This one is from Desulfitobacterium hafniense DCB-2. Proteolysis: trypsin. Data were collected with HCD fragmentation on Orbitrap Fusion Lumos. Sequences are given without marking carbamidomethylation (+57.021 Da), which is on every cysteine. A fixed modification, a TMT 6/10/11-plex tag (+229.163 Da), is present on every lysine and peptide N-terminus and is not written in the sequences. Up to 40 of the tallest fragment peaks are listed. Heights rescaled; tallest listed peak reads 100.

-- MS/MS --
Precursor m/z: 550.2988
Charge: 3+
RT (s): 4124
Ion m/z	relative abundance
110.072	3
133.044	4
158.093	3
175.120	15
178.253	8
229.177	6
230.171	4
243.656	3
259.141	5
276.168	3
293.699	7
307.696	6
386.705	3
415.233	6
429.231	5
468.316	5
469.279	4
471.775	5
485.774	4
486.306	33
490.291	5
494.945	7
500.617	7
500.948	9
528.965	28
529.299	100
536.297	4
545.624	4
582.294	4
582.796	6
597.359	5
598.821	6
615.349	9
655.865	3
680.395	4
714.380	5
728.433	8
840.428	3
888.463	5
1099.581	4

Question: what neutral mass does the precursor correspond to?
The m/z less the proton mass (1.00728), all multiplied by 3, is 1647.875 Da.

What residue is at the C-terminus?
R, that is, arginine.

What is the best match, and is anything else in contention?
#1 RVEM(+15.99)CLEPLTR (almost certain, 99%)

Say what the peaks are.
y1 +R = 175.120, y2 +T = 276.168, y4 +PL = 486.306, y4^2+ = 243.656, y5 +E = 615.349, y6 +L = 728.433, y7 +C = 888.463, b3^2+ +RVE = 307.696, b7^2+ = 582.294, y1-NH3 = 158.093, y2-NH3 = 259.141, y4-NH3 = 469.279, b2-NH3 = 468.316, b3-NH3 = 597.359, b7-CH4SO = 1099.581, parent-CH4SO^3+ = 528.965, imm(C(cam)) = 133.044, intact tag = 230.171

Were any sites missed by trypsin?
1 missed: after R1.

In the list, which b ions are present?
b3 and b7.

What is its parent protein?
ATP phosphoribosyltransferase regulatory subunit (hisZ, B8FP16), residues 354 to 364.

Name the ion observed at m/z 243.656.
You are looking at y4^2+ at m/z 243.656, which corresponds to the last 4 residues (PLTR), charge 2+.